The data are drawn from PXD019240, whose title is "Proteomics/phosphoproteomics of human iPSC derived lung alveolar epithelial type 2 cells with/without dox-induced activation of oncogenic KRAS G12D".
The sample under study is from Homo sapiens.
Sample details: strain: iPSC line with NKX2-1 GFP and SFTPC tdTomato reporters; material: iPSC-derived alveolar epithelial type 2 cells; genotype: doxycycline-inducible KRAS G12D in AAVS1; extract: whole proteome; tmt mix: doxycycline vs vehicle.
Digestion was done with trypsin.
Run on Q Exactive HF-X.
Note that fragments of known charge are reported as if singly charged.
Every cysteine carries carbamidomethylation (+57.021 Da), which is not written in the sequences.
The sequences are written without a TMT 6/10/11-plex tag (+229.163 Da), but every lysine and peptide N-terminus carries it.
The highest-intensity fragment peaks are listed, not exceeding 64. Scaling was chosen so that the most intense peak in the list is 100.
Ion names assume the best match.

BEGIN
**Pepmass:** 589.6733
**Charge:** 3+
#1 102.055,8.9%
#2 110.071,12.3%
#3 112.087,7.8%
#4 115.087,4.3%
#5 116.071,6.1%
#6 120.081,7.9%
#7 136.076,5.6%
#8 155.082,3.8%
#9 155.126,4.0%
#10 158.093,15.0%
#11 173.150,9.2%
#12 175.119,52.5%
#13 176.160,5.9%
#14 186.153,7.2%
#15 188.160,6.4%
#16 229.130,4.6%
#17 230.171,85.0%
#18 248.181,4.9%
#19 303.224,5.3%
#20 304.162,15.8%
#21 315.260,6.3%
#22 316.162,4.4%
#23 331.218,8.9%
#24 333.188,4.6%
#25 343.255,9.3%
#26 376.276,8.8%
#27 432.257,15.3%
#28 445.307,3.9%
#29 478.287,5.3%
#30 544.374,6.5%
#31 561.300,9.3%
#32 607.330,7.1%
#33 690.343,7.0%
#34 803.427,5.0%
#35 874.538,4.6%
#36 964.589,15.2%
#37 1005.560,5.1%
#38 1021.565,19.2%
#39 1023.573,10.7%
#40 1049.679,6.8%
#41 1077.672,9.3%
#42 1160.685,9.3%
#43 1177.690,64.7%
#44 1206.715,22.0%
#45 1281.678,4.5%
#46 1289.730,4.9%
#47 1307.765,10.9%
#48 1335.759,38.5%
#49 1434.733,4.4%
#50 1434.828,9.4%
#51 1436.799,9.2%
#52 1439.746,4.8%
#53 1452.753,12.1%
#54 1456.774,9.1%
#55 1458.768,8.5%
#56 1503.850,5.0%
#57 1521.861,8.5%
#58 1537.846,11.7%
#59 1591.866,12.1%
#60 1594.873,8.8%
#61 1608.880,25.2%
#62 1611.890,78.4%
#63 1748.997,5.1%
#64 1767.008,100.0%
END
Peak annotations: {"y1+ +R": 175.119, "y3+ +SA": 333.188, "y4+ +V": 432.257, "y5+ +E": 561.300, "y6+ +E": 690.343, "y7+ +I": 803.427, "y8+ +K": 1160.685, "y9+ +E": 1289.730, "y10+ +F": 1436.799, "b1+ +T": 331.218, "b2+ +F": 478.287, "b3+ +E": 607.330, "b4+ +K": 964.589, "b5+ +I": 1077.672, "b6+ +E": 1206.715, "b7+ +E": 1335.759, "b8+ +V": 1434.828, "b9+ +S": 1521.861, "y1-NH3+": 158.093, "y2-NH3+": 229.130, "y3-NH3+": 316.162, "b9-H2O+": 1503.850, "a1+": 303.224, "a5+": 1049.679, "a7+": 1307.765, "parent+": 1767.008, "immonium E": 102.055, "immonium R-NH3": 112.087, "immonium F": 120.081, "cleaved tag": 230.171}
Best hit: TFEKIEEVSAR 0.99
Chemical formula: C73[13C]8H133N17[15N]2O24
Monoisotopic mass: 1765.9980 Da
Matched intensity: 55%
Cleavages seen: 10 of 10
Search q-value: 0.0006
Source protein: DNA ligase 1 (LIG1, P18858)
Location: 295-305
Observed mass: 1765.998 Da